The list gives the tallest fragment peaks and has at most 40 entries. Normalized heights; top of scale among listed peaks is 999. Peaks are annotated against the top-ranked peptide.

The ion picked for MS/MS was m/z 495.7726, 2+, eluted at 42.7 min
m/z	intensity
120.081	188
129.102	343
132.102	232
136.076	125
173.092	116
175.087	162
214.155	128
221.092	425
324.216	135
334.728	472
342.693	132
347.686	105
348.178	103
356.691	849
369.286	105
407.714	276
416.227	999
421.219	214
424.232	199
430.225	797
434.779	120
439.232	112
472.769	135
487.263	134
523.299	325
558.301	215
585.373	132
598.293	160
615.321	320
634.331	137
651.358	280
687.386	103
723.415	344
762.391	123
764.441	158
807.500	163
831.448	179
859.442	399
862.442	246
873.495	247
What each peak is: 356.691 b7 2+ | 430.225 b8 2+ | 859.442 b8 | 615.321 b6 | 862.442 y8 | 132.102 y1 | 558.301 b5 | 421.219 b8-H2O 2+ | 120.081 imm. F | 831.448 a8 | 598.293 b6-NH3 | 487.263 precursor-NH3 2+ | 347.686 b7-H2O 2+ | 348.178 b7-NH3 2+
Best hit: KTRGDGPFL
ID confidence: high, 98%
Error: +1.2 ppm | Share of listed intensity explained: 41% | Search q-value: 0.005

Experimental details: Organism(s): Homo sapiens. The sample: extract: HLA-I bound peptides (immunoprecipitation). There was no protease digestion in this experiment. Note that the data were acquired on Orbitrap Fusion Lumos with HCD fragmentation.